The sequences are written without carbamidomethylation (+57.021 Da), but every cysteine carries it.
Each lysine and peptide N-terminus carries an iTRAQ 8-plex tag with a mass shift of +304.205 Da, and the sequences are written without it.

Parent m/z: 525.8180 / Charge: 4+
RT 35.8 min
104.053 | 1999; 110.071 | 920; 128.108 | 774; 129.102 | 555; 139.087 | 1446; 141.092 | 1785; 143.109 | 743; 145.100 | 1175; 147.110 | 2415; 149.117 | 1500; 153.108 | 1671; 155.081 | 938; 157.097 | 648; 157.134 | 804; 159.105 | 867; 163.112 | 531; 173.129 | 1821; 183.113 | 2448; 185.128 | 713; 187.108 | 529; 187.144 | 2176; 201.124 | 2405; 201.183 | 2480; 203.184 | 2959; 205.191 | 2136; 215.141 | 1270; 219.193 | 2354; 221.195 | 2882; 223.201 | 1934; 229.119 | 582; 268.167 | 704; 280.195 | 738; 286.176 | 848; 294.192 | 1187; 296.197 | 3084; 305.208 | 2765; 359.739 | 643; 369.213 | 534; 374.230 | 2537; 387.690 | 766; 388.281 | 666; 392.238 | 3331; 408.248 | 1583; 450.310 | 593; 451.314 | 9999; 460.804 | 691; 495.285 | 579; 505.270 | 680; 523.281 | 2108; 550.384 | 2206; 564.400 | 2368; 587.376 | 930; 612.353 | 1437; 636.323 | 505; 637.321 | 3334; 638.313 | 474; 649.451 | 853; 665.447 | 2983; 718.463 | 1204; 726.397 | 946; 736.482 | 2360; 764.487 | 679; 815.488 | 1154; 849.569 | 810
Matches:
#1 SMNPGKLDVVK - 0.99
Elemental formula: C72[13C]21H162N23[15N]3O25S; Cleavages seen: 8 of 10; Neutral mass: 2099.243 Da
Identified fragments: 104.053 [imm(M)], 305.208 [tag ion], 374.230 [y(4)-NH3²⁺], 392.238 [b(1)], 451.314 [y(1)], 495.285 [a(2)], 505.270 [b(2)-H2O], 523.281 [b(2)], 550.384 [y(2)], 587.376 [int(PGK)], 612.353 [b(6)²⁺], 637.321 [b(3)], 649.451 [y(3)], 726.397 [b(8)²⁺], 764.487 [y(4)], 815.488 [int(PGKLD)]

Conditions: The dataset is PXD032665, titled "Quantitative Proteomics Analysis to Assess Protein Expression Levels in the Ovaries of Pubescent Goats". Sample: Capra hircus. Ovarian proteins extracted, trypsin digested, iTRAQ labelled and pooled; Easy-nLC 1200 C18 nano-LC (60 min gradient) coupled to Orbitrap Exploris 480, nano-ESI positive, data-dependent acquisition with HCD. Proteins were digested with trypsin.